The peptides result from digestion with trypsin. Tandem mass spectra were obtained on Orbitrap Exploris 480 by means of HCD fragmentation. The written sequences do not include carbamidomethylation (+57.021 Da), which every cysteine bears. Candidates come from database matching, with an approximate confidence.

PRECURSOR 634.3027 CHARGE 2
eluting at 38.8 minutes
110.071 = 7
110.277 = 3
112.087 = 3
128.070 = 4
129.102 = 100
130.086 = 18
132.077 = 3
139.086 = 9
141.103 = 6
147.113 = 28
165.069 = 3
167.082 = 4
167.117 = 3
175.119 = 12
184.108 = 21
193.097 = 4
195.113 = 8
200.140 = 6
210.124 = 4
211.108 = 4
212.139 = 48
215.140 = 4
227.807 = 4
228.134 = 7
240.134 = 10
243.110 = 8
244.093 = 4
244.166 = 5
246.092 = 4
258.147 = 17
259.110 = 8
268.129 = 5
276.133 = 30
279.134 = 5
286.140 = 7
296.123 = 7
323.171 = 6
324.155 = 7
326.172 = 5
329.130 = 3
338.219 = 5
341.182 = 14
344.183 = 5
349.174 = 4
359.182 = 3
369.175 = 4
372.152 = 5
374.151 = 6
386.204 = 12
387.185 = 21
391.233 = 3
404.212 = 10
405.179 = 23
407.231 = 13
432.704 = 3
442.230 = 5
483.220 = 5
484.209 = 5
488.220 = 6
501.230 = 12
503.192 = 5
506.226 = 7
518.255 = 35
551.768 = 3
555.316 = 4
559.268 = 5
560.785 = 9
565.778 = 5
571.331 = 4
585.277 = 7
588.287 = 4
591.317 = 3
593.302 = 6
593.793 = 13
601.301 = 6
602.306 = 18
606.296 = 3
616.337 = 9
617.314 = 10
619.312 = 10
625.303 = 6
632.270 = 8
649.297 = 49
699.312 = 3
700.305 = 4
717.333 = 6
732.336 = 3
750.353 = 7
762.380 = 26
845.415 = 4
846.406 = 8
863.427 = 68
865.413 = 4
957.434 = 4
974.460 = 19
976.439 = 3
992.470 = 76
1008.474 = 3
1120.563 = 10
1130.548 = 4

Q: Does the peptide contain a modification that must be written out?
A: Affirmative: oxidation on M1.

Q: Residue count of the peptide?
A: Residue count: 10.

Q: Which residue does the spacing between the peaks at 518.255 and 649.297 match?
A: The gap equals 131.042 and corresponds to methionine (M), which has a residue mass of 131.040.

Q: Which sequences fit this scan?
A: {"M[Oxidation]KETIMNQEK": 0.99}

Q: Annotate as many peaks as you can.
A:
129.102 → y1-H2O
130.086 → y1-NH3
147.113 → y1
212.139 → b2-CH4SO
215.140 → internal TI
243.110 → internal NQ
246.092 → internal MN
258.147 → y2-H2O
259.110 → b2-NH3
326.172 → internal ETI-H2O
341.182 → b3-CH4SO
344.183 → internal ETI
372.152 → internal NQE
374.151 → internal MNQ
386.204 → y3-H2O
387.185 → y3-NH3
404.212 → y3
405.179 → b3
432.704 → b7²⁺
442.230 → b4-CH4SO
488.220 → b4-H2O
501.230 → y4-NH3
503.192 → internal MNQE
506.226 → b4
518.255 → y4
555.316 → b5-CH4SO
560.785 → y9²⁺
591.317 → a5
601.301 → b5-H2O
602.306 → prec-CH4SO²⁺
619.312 → b5
625.303 → prec-H2O²⁺
632.270 → y5-NH3
649.297 → y5
732.336 → b6-H2O
750.353 → b6
762.380 → y6
845.415 → y7-H2O
846.406 → y7-NH3
863.427 → y7
1120.563 → y9